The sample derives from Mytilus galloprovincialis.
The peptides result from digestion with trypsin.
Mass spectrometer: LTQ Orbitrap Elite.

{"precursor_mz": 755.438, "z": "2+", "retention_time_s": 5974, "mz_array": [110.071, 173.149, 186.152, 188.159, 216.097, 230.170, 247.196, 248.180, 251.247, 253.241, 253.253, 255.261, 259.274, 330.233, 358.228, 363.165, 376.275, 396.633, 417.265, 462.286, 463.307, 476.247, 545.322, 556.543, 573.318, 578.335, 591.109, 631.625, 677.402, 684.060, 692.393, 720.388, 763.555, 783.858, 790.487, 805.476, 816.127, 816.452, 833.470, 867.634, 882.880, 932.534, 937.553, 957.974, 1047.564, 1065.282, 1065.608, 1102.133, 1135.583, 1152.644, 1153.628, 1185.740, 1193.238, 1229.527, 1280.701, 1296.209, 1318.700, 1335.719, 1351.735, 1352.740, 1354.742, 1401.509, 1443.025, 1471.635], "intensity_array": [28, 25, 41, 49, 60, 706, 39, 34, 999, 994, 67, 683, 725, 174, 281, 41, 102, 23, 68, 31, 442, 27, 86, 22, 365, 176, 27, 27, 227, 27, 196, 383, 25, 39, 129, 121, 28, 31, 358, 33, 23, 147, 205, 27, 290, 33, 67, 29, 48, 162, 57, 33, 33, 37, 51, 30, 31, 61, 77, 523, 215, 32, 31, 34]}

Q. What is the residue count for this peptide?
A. The peptide is 9 residues long.

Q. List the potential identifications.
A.
- (tmt)-QSQFIVDSK(tmt) | 99%

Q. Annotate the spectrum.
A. 230.170: tag ion | 463.307: y(2) | 720.388: b(4) | 573.318: b(3) | 833.470: b(5) | 1047.564: b(7) | 358.228: b(1) | 677.402: y(4) | 937.553: y(6) | 692.393: a(4) | 578.335: y(3) | 330.233: a(1) | 1152.644: y(8) | 932.534: b(6) | 790.487: y(5) | 805.476: a(5) | 376.275: y(1) | 545.322: a(3) | 417.265: a(2) | 1065.608: y(7) | 363.165: SQF internal | 476.247: SQFI internal